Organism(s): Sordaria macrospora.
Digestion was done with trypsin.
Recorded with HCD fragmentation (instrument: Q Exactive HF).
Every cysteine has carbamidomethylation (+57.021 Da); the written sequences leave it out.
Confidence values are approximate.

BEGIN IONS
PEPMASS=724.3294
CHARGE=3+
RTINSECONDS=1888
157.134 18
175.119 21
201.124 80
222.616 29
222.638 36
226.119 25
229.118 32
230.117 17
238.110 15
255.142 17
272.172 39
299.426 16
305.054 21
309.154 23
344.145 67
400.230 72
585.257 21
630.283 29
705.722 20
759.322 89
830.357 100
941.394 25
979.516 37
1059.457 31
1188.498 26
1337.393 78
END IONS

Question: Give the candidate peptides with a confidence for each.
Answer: VEDIAPGATEETQAEDDQPR (99%)

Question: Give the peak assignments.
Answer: 830.357 (y7) | 759.322 (y6) | 201.124 (a2) | 400.230 (y3) | 344.145 (b3) | 272.172 (y2) | 229.118 (b2) | 1059.457 (y9) | 630.283 (y5) | 1188.498 (y10) | 226.119 (QP internal) | 941.394 (y8-NH3) | 175.119 (y1) | 255.142 (y2-NH3)

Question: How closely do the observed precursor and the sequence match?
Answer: The error is +0.1 ppm relative to the theoretical m/z of 724.3293.